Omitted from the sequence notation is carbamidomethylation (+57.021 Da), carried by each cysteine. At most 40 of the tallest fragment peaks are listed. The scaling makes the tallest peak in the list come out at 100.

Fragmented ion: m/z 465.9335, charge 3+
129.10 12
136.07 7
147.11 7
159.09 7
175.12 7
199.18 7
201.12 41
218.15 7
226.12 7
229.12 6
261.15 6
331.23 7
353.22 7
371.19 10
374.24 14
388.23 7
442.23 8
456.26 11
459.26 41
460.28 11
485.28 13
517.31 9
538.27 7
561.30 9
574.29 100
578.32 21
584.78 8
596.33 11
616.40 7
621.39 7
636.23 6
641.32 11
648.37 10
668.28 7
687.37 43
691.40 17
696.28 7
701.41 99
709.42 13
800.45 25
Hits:
1. EKLPQLIDAVNR, secure
Precursor error: -6.8 ppm; Bonds covered: 6 of 11
Fragment assignments: y_5 (574.29), y_6 (687.37), y_4 (459.26), int. ID-CO (201.12), y_7 (800.45), b_5-H2O (578.32), b_6-H2O (691.40), b_6 (709.42), b_5 (596.33), y_3 (388.23), y_1 (175.12), b_3-H2O (353.22), int. PQ (226.12), int. ID (229.12)

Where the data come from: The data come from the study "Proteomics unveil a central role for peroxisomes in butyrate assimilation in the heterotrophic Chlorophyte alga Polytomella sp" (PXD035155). The sample material stems from Polytomella sp. SAG 198.80. Sample details: strain: SAG 198.80; material: cells; medium: HAP medium with acetate (1 gC/L); time: exponential growth phase. enzyme=trypsin. Instrument = Q Exactive HF.